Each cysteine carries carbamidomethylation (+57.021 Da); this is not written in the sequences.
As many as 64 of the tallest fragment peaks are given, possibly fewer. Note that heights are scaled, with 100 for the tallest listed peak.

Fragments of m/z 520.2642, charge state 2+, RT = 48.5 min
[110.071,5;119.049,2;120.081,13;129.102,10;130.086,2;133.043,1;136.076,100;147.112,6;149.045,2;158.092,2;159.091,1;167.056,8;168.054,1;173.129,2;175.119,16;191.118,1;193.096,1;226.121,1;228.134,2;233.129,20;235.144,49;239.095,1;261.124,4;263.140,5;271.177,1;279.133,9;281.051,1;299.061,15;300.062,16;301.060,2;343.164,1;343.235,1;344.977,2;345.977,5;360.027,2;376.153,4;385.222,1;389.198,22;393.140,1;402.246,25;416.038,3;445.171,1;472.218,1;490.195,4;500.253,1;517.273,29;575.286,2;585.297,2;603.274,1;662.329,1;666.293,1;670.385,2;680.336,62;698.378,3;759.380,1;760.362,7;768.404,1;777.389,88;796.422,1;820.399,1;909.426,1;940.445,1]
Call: VYPYDNLR
Reliability: near certain
Runners-up: n/a
Formula: C48H70N12O14; Precursor error: +0.4 ppm; Backbone bonds with an ion: 6 of 7; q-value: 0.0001; Protein: NADH dehydrogenase [ubiquinone] 1 beta subcomplex subunit 8, mitochondrial (A0A3Q7HUZ2); Residues: 79-86; Precursor neutral mass: 1038.514 Da; Order not shown by the fragments: N6-L7
Annotation: 136.08 -> Imm-Y, 158.09 -> y1-NH3, 175.12 -> y1, 228.13 -> internal NL, 233.13 -> internal YP-CO, 235.14 -> a2, 261.12 -> internal YP, 263.14 -> b2, 271.18 -> y2-NH3, 343.16 -> internal DNL, 376.15 -> internal PYD, 385.22 -> y3-NH3, 389.20 -> y6(2+), 393.14 -> internal YDN, 402.25 -> y3, 490.20 -> internal PYDN, 517.27 -> y4, 603.27 -> internal PYDNL, 662.33 -> y5-H2O, 680.34 -> y5, 759.38 -> y6-H2O, 760.36 -> y6-NH3, 777.39 -> y6, 940.45 -> y7

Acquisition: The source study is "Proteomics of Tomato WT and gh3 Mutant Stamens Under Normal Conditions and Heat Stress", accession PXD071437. The biological source of the sample is Solanum lycopersicum. Recorded for this sample: strain: Micro-Tom; material: stamens from 10 mm floral buds. enzyme=trypsin. Measured on Q Exactive.